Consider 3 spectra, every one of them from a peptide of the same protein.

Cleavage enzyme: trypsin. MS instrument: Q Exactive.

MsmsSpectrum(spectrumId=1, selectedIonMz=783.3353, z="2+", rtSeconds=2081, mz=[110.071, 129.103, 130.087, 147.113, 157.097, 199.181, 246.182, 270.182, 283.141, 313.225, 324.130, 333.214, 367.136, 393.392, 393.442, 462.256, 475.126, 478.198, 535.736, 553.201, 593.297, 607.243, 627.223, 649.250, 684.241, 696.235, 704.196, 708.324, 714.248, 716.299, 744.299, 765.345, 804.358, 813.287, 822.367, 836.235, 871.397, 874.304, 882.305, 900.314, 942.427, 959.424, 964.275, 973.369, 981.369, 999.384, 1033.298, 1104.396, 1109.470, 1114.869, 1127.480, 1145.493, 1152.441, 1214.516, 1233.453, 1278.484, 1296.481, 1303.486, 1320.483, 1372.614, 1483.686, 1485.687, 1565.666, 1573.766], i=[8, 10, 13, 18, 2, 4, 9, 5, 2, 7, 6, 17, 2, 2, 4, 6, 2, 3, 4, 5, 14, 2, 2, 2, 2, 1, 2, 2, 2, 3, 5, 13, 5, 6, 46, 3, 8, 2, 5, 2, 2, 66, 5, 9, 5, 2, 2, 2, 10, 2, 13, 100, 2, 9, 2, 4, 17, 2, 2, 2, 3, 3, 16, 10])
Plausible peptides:
1. VGIC(+47.98)GEHGGDMESVK (probable)
Peak labels:
110.071	imm(H)
129.103	a2
130.087	y1-NH3
147.113	y1
157.097	b2
246.182	y2
270.182	b3
324.130	internal GEH
333.214	y3
367.136	internal HGGD
462.256	y4
475.126	internal C(+47.98)GEH
478.198	b5
535.736	y10-H2O^2
593.297	y5
607.243	b6
708.324	y6
716.299	a7
744.299	b7
765.345	y7
804.358	y8-H2O
822.367	y8
959.424	y9
973.369	b10
1127.480	y11-H2O
1145.493	y11
1233.453	b12
1278.484	y12-H2O
1296.481	y12
1320.483	b13
1565.666	precursor

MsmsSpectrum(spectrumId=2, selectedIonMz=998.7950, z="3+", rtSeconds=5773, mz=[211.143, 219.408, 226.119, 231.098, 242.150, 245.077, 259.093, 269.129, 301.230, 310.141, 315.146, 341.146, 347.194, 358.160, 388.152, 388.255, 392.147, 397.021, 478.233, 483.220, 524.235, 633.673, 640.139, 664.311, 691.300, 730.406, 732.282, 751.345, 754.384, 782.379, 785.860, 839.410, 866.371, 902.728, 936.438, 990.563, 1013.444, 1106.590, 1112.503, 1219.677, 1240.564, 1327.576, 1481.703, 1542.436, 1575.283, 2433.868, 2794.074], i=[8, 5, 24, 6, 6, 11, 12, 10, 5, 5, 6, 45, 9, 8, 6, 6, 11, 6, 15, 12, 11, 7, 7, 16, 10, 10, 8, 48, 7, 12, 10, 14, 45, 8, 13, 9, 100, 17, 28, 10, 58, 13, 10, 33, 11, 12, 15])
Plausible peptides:
1. EDFPQDPQEQLWGAIGAVFN(+0.98)SWMAEK (confident)
Peak labels:
226.119	internal PQ
242.150	internal QL
245.077	b2
315.146	internal WGA
341.146	internal PQD
347.194	y3
392.147	b3
478.233	y4
483.220	internal PQEQ
664.311	y5
732.282	b6
751.345	y6
782.379	internal PQEQLW
866.371	y7
1013.444	y8
1112.503	y9
1240.564	y11
1327.576	b11
1481.703	y14

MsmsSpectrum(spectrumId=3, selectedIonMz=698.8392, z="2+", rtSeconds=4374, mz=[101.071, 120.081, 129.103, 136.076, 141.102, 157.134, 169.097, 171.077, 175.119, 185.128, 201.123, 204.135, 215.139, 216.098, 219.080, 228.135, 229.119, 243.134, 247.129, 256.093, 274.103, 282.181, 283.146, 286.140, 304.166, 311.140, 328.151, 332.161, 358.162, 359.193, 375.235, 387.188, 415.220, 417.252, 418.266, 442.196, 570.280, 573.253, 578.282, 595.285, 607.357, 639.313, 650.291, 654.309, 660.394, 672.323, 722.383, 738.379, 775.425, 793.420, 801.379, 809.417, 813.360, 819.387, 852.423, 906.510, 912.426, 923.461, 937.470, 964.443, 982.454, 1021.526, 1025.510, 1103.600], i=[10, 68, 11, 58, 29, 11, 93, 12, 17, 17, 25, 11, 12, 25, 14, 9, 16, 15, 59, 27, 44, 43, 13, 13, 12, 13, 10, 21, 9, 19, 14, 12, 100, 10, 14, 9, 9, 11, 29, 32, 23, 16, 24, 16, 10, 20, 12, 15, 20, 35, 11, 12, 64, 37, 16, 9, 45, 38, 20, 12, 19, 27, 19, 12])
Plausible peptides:
1. ASDIEGVFYPAID (confident)
Peak labels:
120.081	imm(F)
136.076	imm(Y)
229.119	y2-H2O
247.129	y2
256.093	b3-H2O
274.103	b3
282.181	internal PAI
286.140	internal EGV
304.166	internal GVF
332.161	internal YPA
358.162	internal DIE
359.193	a4
387.188	b4
415.220	y4
573.253	b6
578.282	y5
654.309	b7-H2O
672.323	b7
801.379	b8-H2O
819.387	b8
964.443	b9-H2O
982.454	b9

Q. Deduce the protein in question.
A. Pyruvate, phosphate dikinase (ppdK, A0A0B7GVS2, Treponema phagedenis).

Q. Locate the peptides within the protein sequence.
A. EDFPQDPQEQLWGAIGAVFNSWMAEK (209-234), ASDIEGVFYPAID (385-397), VGICGEHGGDMESVK (848-862).

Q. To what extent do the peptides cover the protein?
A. 54 out of 896 residues (6%).